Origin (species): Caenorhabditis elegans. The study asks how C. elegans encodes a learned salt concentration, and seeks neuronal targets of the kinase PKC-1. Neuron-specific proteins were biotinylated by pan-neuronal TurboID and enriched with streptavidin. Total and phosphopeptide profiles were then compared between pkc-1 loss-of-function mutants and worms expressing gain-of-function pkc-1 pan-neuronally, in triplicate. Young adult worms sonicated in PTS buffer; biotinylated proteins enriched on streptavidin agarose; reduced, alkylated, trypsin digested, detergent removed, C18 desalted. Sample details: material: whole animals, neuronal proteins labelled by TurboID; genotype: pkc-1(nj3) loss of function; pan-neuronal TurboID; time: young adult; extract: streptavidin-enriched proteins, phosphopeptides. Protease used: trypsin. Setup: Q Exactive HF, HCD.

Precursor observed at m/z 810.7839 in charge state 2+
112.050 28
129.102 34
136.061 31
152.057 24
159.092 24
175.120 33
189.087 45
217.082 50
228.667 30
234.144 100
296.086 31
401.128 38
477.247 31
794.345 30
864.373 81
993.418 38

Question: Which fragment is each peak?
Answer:
129.102	y1-H2O+
159.092	imm(W)
189.087	a2+
217.082	b2+
234.144	y2+
401.128	b4-H3PO4+
477.247	y4+
864.373	y7+
993.418	y8+

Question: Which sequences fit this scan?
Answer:
- SES(+79.97)DEEEEEGWSK (confidence 98%)